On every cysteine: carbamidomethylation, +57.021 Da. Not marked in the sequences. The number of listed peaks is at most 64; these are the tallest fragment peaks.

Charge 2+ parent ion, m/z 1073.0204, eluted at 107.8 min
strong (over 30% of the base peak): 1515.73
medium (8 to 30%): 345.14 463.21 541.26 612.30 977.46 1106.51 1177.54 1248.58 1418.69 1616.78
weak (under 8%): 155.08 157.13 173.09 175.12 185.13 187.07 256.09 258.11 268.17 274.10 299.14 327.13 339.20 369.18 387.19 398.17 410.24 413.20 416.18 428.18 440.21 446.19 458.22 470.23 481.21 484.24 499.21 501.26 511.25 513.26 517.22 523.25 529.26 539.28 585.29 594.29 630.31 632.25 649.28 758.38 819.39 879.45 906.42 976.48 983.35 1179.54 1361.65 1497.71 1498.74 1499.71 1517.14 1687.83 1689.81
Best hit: LASDAATPGLAAEASGLWGCAR (secure, 99%)
PTMs: only the fixed ones
Chemical formula: C91H145N27O31S
Calculated monoisotopic mass: 2144.0321 Da
Error: -2.7 ppm
Share of listed intensity explained: 82%
Bonds covered: 16 of 21
Protein match: Phosphopentomutase (deoB, Q5LPC0)
Precursor neutral mass: 2144.026 Da
Peak assignments: 155.08: int PG, 157.13: a(2), 173.09: int AT, 175.12: y(1), 185.13: b(2), 187.07: int DA, 256.09: int ASD-H2O, 258.11: int DAA, 268.17: int PGL, 274.10: int ASD, 339.20: int PGLA, 345.14: int ASDA, 369.18: b(4)-H2O, 387.19: b(4), 410.24: int PGLAA, 440.21: b(5)-H2O, 446.19: y(4)-NH3, 458.22: b(5), 463.21: y(4), 501.26: a(6), 511.25: b(6)-H2O, 517.22: int LWGC, 529.26: b(6), 539.28: int PGLAAE, 612.30: b(7)-H2O, 630.31: b(7), 632.25: y(5)-NH3, 649.28: y(5), 758.38: y(15)++, 819.39: y(7), 879.45: b(10)-H2O, 906.42: y(8), 977.46: y(9), 1106.51: y(10), 1177.54: y(11), 1248.58: y(12), 1361.65: y(13), 1418.69: y(14), 1497.71: y(15)-H2O, 1515.73: y(15), 1616.78: y(16), 1687.83: y(17)

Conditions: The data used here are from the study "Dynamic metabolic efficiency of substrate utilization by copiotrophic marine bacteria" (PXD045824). Species in the dataset: Alteromonas macleodii and Ruegeria pomeroyi DSS-3. Experimental condition: strain: DSS-3; material: cells; medium: acetate. Protease: trypsin. Run on Orbitrap Fusion.